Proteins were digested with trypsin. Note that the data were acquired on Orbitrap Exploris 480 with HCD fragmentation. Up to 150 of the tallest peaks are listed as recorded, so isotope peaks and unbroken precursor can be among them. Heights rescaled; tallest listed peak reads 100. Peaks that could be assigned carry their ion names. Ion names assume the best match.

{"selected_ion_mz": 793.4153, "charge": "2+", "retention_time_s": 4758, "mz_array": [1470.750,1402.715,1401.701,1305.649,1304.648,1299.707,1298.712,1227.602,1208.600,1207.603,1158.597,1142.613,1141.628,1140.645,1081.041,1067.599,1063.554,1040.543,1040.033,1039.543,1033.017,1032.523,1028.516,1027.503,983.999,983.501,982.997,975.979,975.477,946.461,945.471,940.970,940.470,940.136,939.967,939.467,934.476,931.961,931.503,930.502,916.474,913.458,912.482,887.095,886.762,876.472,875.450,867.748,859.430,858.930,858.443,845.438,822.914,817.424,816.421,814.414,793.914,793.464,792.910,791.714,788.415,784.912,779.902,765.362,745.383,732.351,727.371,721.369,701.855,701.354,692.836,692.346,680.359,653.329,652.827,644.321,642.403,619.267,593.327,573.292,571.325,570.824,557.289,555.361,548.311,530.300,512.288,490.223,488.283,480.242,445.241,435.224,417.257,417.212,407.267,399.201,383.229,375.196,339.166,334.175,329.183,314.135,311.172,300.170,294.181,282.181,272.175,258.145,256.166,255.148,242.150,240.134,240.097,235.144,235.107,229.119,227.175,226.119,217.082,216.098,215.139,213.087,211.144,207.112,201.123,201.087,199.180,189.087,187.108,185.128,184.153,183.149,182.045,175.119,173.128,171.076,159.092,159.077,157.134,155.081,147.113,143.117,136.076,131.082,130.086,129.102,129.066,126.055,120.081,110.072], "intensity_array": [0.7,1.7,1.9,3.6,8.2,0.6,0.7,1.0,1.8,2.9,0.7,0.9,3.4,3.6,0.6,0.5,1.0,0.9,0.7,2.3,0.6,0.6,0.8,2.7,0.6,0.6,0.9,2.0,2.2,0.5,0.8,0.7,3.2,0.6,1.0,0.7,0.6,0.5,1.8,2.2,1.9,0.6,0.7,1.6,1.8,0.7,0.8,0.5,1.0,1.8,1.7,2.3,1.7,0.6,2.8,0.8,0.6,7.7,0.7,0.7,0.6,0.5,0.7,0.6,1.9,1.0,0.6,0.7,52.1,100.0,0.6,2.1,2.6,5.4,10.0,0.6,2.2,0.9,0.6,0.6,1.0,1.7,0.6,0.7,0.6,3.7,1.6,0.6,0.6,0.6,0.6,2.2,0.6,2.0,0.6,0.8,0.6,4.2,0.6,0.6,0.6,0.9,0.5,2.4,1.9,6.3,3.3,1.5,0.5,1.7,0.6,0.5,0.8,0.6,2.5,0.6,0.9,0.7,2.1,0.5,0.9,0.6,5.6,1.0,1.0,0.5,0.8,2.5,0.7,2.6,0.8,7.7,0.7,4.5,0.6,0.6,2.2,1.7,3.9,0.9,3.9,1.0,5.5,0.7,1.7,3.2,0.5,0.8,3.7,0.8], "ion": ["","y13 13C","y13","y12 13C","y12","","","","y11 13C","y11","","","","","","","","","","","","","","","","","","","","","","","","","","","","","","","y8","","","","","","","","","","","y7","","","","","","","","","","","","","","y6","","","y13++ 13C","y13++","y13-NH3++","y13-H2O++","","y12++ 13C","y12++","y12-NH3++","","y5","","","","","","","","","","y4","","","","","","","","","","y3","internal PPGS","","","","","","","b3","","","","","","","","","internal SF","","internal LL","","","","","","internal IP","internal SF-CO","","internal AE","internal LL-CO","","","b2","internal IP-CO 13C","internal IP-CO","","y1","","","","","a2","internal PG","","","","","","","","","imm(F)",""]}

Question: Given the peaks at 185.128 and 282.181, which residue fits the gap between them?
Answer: The separation is 97.053, consistent with proline (P) at residue mass 97.053.

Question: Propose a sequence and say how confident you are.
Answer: AIPPGSFALLEDAER (0.99)

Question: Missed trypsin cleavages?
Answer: None were missed.

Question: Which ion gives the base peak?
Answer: m/z 701.354 is assigned as y13++, that is, the last 13 residues (PPGSFALLEDAER), charge 2+.

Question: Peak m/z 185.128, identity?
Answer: That's b2 at m/z 185.128, in other words the first 2 residues (AI), charge 1+.